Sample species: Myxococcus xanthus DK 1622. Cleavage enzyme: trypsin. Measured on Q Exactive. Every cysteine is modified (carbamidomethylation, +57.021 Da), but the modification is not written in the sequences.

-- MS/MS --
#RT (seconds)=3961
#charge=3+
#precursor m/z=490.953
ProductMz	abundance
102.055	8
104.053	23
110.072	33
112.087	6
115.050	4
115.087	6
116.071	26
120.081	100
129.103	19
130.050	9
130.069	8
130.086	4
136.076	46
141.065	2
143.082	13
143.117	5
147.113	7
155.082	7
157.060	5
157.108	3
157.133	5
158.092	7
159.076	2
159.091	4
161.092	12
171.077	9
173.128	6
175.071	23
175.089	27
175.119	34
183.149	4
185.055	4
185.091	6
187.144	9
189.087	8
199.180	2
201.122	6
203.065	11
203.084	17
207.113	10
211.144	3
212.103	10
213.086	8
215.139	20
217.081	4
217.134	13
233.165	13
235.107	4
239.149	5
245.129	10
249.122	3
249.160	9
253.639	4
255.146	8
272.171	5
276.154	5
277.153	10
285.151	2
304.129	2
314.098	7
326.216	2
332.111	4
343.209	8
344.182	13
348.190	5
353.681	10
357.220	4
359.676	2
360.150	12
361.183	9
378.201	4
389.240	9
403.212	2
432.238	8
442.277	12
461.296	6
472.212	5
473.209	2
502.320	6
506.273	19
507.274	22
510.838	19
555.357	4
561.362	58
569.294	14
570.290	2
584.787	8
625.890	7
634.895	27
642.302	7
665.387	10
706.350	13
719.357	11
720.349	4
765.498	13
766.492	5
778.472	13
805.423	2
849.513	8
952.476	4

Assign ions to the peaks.
120.081 [F immonium], 561.362 [y10²⁺], 175.119 [y1], 634.895 [y11²⁺], 175.071 [a2], 510.838 [y9²⁺], 706.350 [b6], 765.498 [y7], 442.277 [y4], 203.065 [b2], 353.681 [b6²⁺], 343.209 [y3], 255.146 [y2-NH3], 158.092 [y1-NH3], 625.890 [y11-H2O²⁺], 502.320 [y9-NH3²⁺], 112.087 [R-NH3 immonium], 272.171 [y2], 348.190 [internal FTV], 555.357 [y5], 185.055 [b2-H2O], 157.108 [y1-H2O], 326.216 [y6-NH3²⁺]

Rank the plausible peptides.
DSFTVRPLLVAPR
ID confidence: firm, 99%
Probable second peptide in the scan: MALYILEK (2+, m/z 490.78): 147.113 [y1], 203.084 [b2], 276.154 [y2], 389.240 [y3], 665.387 [y5], 778.472 [y6], 849.513 [y7]